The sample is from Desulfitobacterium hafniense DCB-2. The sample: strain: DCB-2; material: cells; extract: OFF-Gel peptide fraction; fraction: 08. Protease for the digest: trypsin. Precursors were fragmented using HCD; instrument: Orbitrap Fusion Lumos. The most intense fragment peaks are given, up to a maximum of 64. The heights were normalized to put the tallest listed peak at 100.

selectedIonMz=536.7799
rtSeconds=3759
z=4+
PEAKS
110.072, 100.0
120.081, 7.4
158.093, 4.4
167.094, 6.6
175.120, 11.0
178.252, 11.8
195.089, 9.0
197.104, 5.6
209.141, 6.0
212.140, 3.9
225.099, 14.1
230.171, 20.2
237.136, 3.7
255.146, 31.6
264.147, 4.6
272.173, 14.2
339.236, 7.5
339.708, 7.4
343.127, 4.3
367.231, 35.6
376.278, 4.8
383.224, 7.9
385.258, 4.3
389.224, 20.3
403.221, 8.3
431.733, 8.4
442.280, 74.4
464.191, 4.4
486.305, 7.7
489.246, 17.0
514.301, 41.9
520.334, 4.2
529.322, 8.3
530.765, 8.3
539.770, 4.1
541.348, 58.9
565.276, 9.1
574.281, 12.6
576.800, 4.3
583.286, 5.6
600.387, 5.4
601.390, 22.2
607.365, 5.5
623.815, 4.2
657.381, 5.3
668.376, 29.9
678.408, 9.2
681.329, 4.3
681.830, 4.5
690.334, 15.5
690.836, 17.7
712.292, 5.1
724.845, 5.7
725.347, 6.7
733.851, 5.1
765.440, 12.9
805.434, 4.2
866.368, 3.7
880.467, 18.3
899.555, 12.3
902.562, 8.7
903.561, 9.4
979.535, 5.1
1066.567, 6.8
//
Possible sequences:
- [TMT6plex]-HFPGHGDTSVDSHVGLPR 0.99
Mods: a TMT 6/10/11-plex tag on the N-terminus
Protein match: Glycoside hydrolase family 3 domain protein (Dhaf_1089, B8FZS5)
Protein's organism: Desulfitobacterium hafniense
Neutral mass: 2143.090 Da
Identified fragments: 110.07 is imm(H); 120.08 is imm(F); 158.09 is y1-17; 167.09 is int. GH-28; 175.12 is y1; 195.09 is int. GH; 197.10 is int. SH-28; 209.14 is int. HV-28; 225.10 is int. SH; 230.17 is cleaved tag; 237.14 is int. HV; 255.15 is y2-17; 272.17 is y2; 339.24 is a1; 339.71 is y6^2; 367.23 is b1; 383.22 is y7^2; 385.26 is y3; 403.22 is b5^2; 431.73 is b6^2; 442.28 is y4; 464.19 is int. PGHGD; 486.31 is a2; 489.25 is b7^2; 514.30 is b2; 530.77 is b8-18^2; 539.77 is b8^2; 541.35 is y5; 574.28 is b9-18^2; 583.29 is b9^2; 623.82 is b10-18^2; 668.38 is b4; 678.41 is y6; 681.33 is b11-18^2; 681.83 is b11-18^2 M+1; 690.33 is b11^2; 690.84 is b11^2 M+1; 724.85 is b12-18^2; 725.35 is b12-18^2 M+1; 733.85 is b12^2; 765.44 is y7; 805.43 is b5; 880.47 is y8; 979.54 is y9; 1066.57 is y10